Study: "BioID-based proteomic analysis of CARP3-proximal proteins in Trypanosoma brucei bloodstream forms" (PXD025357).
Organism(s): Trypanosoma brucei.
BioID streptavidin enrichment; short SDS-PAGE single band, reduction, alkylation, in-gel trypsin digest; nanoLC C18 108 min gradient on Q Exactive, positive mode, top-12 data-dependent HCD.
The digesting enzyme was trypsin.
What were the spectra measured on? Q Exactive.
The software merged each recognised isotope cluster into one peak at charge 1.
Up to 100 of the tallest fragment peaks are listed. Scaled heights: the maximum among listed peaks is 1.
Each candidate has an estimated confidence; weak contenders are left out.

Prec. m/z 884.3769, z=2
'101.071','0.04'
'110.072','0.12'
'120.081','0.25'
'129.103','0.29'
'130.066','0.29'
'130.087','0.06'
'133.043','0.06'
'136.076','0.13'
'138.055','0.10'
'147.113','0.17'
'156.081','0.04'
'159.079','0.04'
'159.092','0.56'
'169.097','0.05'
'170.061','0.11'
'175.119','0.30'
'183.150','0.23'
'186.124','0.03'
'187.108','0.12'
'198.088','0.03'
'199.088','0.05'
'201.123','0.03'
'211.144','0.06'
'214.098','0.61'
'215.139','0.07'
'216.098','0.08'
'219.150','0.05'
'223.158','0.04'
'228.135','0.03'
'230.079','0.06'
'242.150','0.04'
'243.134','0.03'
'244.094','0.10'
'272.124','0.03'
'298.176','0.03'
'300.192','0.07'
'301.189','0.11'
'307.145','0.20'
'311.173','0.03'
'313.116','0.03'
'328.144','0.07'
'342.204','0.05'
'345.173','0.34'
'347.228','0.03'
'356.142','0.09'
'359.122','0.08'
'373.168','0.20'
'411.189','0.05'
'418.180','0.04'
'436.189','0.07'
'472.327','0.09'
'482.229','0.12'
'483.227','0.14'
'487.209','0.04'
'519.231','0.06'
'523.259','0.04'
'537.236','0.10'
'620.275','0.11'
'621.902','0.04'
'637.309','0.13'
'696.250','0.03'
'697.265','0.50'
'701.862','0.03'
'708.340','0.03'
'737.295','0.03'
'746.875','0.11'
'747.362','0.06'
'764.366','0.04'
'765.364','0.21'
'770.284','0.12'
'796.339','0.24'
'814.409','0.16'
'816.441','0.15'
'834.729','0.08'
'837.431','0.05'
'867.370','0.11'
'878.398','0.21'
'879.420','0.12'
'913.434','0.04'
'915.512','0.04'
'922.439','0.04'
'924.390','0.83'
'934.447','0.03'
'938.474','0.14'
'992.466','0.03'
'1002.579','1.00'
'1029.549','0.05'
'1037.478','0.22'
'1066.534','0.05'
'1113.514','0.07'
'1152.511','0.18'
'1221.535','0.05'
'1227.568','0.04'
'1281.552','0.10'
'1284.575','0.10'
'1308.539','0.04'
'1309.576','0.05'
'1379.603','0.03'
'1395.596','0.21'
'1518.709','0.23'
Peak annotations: 147.113 (y_1+ +K) | 307.145 (y_2+ +C(+57.02)) | 436.189 (y_3+ +E) | 537.236 (y_4+ +T) | 697.265 (y_5+ +C(+57.02)) | 796.339 (y_6+ +V) | 867.370 (y_7+ +A) | 924.390 (y_8+ +G) | 1037.478 (y_9+ +I) | 1152.511 (y_10+ +D) | 1281.552 (y_11+ +E) | 1395.596 (y_12+ +N) | 373.168 (b_2+ +WW) | 487.209 (b_3+ +N) | 129.103 (y_1-H2O+) | 130.087 (y_1-NH3+) | 418.180 (y_3-H2O+) | 519.231 (y_4-H2O+) | 345.173 (a_2+) | 228.135 (int(GAV)) | 242.150 (int(IGA)) | 359.122 (int(NED)) | 133.043 (immonium C(cam)) | 159.092 (immonium W)
First choice: WWNEDIGAVC(+57.02)TEC(+57.02)K
Est. probability: 0.99
Mods: carbamidomethylation on C10 and carbamidomethylation on C13 | Theoretical neutral mass: 1766.7392 Da | Error: +0.0 ppm | Bonds covered: 12 of 13 | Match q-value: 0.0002 | Source protein: GTPase activating protein, putative (Tb10.6k15.2930, Q38AJ6) | Location: 506-519 | Protein's organism: Trypanosoma brucei | Precursor neutral mass: 1766.739 Da